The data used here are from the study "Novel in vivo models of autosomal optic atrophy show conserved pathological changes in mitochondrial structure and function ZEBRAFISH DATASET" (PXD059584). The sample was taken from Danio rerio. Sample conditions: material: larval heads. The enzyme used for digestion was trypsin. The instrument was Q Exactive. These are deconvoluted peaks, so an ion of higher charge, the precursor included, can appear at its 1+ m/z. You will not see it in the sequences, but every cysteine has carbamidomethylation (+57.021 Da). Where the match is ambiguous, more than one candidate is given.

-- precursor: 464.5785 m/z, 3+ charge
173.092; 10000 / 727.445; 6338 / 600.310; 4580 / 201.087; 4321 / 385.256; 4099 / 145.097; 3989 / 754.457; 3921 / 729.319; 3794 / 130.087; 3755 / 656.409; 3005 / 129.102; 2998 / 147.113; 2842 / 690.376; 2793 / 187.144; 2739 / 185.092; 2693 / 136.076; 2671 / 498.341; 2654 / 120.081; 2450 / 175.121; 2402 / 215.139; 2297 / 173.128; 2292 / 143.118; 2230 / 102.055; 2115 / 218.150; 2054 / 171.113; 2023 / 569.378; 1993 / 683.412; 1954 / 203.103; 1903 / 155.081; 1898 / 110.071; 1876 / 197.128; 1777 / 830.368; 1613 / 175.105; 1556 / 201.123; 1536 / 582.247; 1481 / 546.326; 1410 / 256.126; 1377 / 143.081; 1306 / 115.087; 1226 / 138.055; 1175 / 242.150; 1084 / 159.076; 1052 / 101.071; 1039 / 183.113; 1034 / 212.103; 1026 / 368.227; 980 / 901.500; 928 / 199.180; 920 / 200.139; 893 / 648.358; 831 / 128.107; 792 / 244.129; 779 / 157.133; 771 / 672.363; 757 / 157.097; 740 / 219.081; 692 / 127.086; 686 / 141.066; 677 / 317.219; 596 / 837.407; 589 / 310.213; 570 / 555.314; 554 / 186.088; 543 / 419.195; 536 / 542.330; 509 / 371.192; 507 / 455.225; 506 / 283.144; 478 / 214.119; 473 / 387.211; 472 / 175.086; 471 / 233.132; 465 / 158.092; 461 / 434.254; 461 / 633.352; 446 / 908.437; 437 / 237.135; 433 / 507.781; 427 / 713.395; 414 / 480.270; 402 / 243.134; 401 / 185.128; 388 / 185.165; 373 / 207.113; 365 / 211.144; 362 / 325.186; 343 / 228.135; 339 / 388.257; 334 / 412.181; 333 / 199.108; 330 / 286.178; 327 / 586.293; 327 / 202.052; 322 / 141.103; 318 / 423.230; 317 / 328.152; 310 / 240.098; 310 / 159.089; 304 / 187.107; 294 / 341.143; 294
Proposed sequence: AEIGIAM[+15.9949]GSGTAVAK
How sure: 0.99
Chemical formula: C58H102N16O21S; Monoisotopic mass: 1390.7126 Da; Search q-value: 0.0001
Fragment assignments: 102.055 is immonium E, 129.102 is y1-H2O, 130.087 is y1-NH3, 147.113 is y1, 173.092 is a2, 200.139 is y2-H2O, 201.087 is b2, 201.123 is y2-NH3, 218.150 is y2, 242.150 is GIA internal, 286.178 is a3, 317.219 is y3, 371.192 is b4, 388.257 is y4, 546.326 is y6, 555.314 is b6, 633.352 is y7, 672.363 is y8-H2O, 690.376 is y8, 837.407 is y9, 908.437 is y10